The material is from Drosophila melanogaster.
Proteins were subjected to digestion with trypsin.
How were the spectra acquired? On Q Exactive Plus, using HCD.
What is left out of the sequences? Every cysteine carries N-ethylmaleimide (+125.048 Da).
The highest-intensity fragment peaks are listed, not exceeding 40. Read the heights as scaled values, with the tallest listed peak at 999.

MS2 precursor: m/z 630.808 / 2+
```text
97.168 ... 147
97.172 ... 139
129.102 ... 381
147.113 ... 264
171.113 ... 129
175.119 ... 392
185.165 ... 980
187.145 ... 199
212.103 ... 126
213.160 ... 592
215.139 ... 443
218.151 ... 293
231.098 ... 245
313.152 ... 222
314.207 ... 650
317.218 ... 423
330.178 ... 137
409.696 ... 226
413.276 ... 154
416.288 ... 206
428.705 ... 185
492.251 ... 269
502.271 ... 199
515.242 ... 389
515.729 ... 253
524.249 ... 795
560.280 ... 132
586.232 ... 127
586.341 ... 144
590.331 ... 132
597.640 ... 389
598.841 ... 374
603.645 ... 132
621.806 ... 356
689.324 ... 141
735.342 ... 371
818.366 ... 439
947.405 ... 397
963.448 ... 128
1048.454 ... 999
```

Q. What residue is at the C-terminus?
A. R (arginine).

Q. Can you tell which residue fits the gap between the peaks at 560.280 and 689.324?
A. Between the peaks lies a gap of 129.044, matching glutamate (E), for which the residue mass is 129.043.

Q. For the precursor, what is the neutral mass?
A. By the relation M = (m/z − 1.00728) × 2, M is 1259.601 Da.

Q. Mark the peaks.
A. y1 +R 175.119, y4 +QQE 560.280, y5 +E 689.324, y6 +E 818.366, y7 +E 947.405, y8 +T 1048.454, b2 +VL 213.160, b3 +T 314.207, y8-H2O++ 515.729, a2 185.165, prec-H2O++ 621.806, LT-CO internal 187.145, LT internal 215.139, TE internal 231.098

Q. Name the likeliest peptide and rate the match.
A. VLTEEEQQER
Posterior probability: 99%

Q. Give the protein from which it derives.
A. RING-type E3 ubiquitin transferase (CYC4, Q7K231), residues 184 to 193.

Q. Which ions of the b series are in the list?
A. b2 and b3.

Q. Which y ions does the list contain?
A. y1, y4, y5, y6, y7 and y8.